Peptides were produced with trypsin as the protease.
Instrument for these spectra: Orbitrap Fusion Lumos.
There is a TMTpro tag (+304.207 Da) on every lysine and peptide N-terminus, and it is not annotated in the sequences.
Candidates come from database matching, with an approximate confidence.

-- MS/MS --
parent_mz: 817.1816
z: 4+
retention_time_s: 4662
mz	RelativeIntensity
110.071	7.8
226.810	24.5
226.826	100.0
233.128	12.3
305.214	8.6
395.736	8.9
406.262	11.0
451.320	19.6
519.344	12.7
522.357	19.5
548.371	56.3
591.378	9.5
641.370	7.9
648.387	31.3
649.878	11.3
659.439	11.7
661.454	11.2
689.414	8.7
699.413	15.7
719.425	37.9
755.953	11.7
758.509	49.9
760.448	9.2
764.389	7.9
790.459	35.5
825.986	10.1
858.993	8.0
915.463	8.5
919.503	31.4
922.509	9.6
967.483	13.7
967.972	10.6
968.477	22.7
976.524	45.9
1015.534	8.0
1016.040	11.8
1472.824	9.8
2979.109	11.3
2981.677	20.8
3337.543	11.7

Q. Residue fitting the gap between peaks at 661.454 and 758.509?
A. Subtraction gives 97.055, which matches the residue mass of proline (P) (97.053).

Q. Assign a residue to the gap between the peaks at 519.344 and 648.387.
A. The gap is 129.043, which matches glutamate (E), residue mass 129.043.

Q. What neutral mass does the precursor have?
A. 3264.697 Da, where the mass equals 4 times (m/z − 1.00728).

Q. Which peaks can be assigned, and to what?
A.
548.371  y(2)
758.509  y(4)
976.524  b(7)
719.425  b(4)
790.459  b(5)
919.503  b(6)
648.387  b(3)
451.320  y(1)
699.413  y(9)²⁺
519.344  b(2)
1016.040  y(15)²⁺ isotope
755.953  y(10)²⁺
649.878  y(8)²⁺
661.454  y(3)
406.262  b(1)
922.509  y(13)²⁺
305.214  tag ion
1015.534  y(15)²⁺
641.370  y(8)-NH3²⁺
110.071  Imm-H

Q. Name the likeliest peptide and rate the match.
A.
#1 TIEAAEGPYGEEGM(+15.99)IVQQFHPLPK 0.99

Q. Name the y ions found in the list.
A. y1, y2, y3, y4, y8, y9, y10, y13 and y15.

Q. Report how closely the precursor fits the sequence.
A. The theoretical m/z is 817.1819, which gives an error of -0.4 ppm.